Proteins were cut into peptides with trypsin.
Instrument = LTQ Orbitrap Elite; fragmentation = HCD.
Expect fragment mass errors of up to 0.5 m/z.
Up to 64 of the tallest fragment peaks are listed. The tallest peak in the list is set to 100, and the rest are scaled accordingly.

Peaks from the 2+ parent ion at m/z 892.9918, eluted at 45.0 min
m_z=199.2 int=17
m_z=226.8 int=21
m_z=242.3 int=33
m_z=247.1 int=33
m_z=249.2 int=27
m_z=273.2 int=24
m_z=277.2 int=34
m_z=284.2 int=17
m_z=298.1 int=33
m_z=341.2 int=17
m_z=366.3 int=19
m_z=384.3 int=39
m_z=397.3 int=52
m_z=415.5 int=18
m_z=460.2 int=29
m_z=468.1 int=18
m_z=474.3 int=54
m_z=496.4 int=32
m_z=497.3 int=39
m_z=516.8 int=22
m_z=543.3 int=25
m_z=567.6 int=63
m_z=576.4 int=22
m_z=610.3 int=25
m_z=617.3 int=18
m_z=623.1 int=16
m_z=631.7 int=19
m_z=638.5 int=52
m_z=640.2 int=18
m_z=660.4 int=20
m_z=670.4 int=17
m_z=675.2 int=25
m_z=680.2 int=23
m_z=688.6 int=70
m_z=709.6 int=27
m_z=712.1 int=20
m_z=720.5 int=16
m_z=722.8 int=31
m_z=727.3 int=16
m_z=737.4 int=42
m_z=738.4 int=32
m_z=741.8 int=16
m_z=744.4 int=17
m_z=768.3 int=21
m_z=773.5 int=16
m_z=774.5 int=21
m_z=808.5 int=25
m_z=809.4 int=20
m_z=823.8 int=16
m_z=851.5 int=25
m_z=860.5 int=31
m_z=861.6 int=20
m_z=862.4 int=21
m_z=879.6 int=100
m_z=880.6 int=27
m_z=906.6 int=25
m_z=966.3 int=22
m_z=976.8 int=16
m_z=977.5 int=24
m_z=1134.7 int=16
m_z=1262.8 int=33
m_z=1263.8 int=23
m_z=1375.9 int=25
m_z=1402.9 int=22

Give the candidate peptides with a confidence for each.
KIPEAVVAAPTGQLYLD (secure, 99%)

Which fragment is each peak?
b2+ 242.3, y2+ 247.1, b4+ 468.1, b6+ 638.5, b14++ 688.6, a7+ 709.6, b7-NH3+ 720.5, b7+ 737.4, b8+ 808.5, b9-NH3+ 862.4, b9+ 879.6, b9+ iso1 880.6, y8+ 906.6, b10+ 976.8, y9+ 977.5, b12+ 1134.7, b13+ 1262.8, b13+ iso1 1263.8, b14+ 1375.9

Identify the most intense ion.
m/z 879.6 is b9+: the first 9 residues (KIPEAVVAA), charge 1+.

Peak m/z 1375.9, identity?
The peak at m/z 1375.9 is b14+: the first 14 residues (KIPEAVVAAPTGQL), charge 1+.

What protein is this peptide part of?
MurNAc-LAA domain-containing protein (Ccel_2221, B8I4Q9, Ruminiclostridium cellulolyticum), residues 174 to 190.